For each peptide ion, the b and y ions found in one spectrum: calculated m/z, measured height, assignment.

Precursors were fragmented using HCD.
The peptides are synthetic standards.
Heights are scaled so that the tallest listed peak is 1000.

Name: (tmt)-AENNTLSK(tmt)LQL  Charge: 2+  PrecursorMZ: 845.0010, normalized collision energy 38
260.160 / 40 (y2+)
301.207 / 640 (b1+)
373.245 / 20 (y3+)
430.250 / 630 (b2+)
544.293 / 280 (b3+)
658.336 / 310 (b4+)
658.882 / 1000 (b8++)
715.424 / 700 (b9++)
730.502 / 220 (y4+)
759.383 / 390 (b5+)
779.454 / 670 (b10++)
817.534 / 440 (y5+)
872.468 / 330 (b6+)
930.619 / 170 (y6+)
959.500 / 210 (b7+)
1031.666 / 110 (y7+)
1145.709 / 90 (y8+)
1259.752 / 120 (y9+)
1316.757 / 20 (b8+)
1388.795 / 90 (y10+)

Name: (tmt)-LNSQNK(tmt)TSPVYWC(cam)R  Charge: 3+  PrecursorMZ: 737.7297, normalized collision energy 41
175.119 / 1000 (y1+)
335.150 / 260 (y2+)
343.254 / 560 (b1+)
457.297 / 430 (b2+)
521.229 / 260 (y3+)
544.329 / 210 (b3+)
572.348 / 360 (b6++)
622.872 / 310 (b7++)
666.388 / 700 (b8++)
672.388 / 240 (b4+)
684.292 / 350 (y4+)
713.379 / 60 (y9++)
714.914 / 60 (b9++)
764.448 / 490 (b10++)
770.401 / 120 (y10++)
783.361 / 80 (y5+)
786.431 / 280 (b5+)
834.430 / 60 (y11++)
845.980 / 160 (b11++)
877.946 / 110 (y12++)
880.413 / 640 (y6+)
934.967 / 210 (y13++)
967.445 / 450 (y7+)
1019.035 / 230 (b13++)
1068.493 / 400 (y8+)
1331.768 / 40 (b8+)
1425.751 / 40 (y9+)
1539.794 / 50 (y10+)

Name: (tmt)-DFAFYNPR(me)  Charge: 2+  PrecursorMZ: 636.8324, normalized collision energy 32
189.135 / 350 (y1+)
282.150 / 10 (y4++)
286.187 / 280 (y2+)
345.197 / 1000 (b1+)
355.685 / 10 (y5++)
400.230 / 80 (y3+)
492.266 / 260 (b2+)
563.294 / 590 (y4+)
710.362 / 690 (y5+)
781.399 / 160 (y6+)
873.434 / 280 (b5+)
928.468 / 360 (y7+)
987.477 / 410 (b6+)

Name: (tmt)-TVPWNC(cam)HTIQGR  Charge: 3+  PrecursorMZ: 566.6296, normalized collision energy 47
175.119 / 140 (y1+)
232.140 / 70 (y2+)
331.218 / 530 (b1+)
356.198 / 10 (y6++)
360.199 / 100 (y3+)
430.286 / 1000 (b2+)
473.283 / 140 (y4+)
527.339 / 30 (b3+)
574.331 / 250 (y5+)
711.390 / 70 (y6+)
713.418 / 50 (b4+)
827.461 / 30 (b5+)
871.420 / 30 (y7+)
985.463 / 30 (y8+)
987.492 / 10 (b6+)

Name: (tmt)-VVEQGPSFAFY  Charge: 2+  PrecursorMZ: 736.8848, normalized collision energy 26
182.081 / 70 (y1+)
329.150 / 410 (y2+)
329.239 / 20 (b1+)
400.187 / 30 (y3+)
428.307 / 60 (b2+)
547.255 / 20 (y4+)
557.350 / 120 (b3+)
685.408 / 280 (b4+)
731.340 / 20 (y6+)
742.430 / 420 (b5+)
788.361 / 20 (y7+)
926.514 / 340 (b7+)
1073.583 / 310 (b8+)
1144.620 / 1000 (b9+)
1291.688 / 50 (b10+)

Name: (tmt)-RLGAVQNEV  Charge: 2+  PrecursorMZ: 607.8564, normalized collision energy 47
118.086 / 250 (y1+)
314.211 / 660 (b4++)
361.172 / 20 (y3+)
363.745 / 400 (b5++)
386.271 / 480 (b1+)
427.774 / 1000 (b6++)
484.796 / 560 (b7++)
499.355 / 40 (b2+)
549.317 / 60 (b8++)
556.377 / 270 (b3+)
627.414 / 890 (b4+)
726.482 / 580 (b5+)
854.541 / 290 (b6+)
968.584 / 110 (b7+)

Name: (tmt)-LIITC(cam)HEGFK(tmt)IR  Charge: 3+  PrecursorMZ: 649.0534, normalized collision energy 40
175.119 / 730 (y1+)
288.203 / 70 (y2+)
343.254 / 1000 (b1+)
425.279 / 130 (y5++)
456.338 / 380 (b2+)
558.330 / 120 (y7++)
569.422 / 170 (b3+)
577.315 / 60 (b8++)
638.345 / 60 (y8++)
670.470 / 150 (b4+)
688.869 / 110 (y9++)
745.411 / 130 (y10++)
801.953 / 140 (y11++)
829.479 / 120 (b10++)
830.501 / 210 (b5+)
849.551 / 170 (y5+)
886.021 / 90 (b11++)
978.593 / 130 (y6+)
1115.652 / 100 (y7+)
1275.683 / 60 (y8+)
1376.731 / 110 (y9+)

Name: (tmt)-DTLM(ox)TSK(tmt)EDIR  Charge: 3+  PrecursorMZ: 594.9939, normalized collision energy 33
175.119 / 81 (y1+)
288.203 / 1000 (y2+)
345.197 / 32 (b1+)
488.785 / 32 (y6++)
559.329 / 48 (b3+)
748.389 / 403 (b9++)